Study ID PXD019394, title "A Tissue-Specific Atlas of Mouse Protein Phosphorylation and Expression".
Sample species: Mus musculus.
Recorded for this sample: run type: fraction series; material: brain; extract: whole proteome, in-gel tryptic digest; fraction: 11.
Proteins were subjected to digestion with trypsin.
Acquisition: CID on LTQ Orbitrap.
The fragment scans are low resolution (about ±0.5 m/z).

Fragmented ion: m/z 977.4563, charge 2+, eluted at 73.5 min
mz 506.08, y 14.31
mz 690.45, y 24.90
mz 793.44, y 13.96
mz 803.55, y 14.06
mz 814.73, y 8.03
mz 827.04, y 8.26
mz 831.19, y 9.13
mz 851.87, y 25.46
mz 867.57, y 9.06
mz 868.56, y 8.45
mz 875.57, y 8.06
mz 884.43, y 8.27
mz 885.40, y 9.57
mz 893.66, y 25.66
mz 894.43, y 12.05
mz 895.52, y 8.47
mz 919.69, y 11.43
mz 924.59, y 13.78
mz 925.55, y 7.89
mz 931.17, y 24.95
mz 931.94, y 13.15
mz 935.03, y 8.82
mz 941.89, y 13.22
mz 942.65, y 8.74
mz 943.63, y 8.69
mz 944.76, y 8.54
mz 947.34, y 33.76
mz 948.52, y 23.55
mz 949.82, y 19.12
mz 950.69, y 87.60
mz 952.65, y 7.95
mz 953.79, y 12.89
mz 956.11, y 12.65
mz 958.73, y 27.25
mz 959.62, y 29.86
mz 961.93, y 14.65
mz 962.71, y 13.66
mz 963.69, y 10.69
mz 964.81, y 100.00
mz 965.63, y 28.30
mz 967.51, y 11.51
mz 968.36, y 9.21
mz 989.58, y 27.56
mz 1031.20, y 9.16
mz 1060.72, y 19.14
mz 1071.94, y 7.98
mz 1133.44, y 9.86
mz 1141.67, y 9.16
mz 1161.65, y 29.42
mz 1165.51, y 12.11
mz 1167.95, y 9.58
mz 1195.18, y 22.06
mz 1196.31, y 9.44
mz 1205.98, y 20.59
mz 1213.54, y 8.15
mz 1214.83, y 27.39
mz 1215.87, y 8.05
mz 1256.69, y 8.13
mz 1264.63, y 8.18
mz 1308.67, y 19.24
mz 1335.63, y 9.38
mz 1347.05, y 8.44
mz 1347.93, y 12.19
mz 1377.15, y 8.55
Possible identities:
#1 DEC[Carbamidomethyl]LQFTAN[Deamidated]ALALAMER | 80%
#2 another sequence or form | 20%
Peak assignments: 690.45 [y6], 793.44 [b6], 803.55 [y7], 894.43 [b7], 895.52 [b7 isotope], 947.34 [b8-18], 948.52 [b8-18 isotope], 989.58 [y9], 1060.72 [y10], 1161.65 [y11], 1264.63 [b11], 1308.67 [y12], 1335.63 [b12]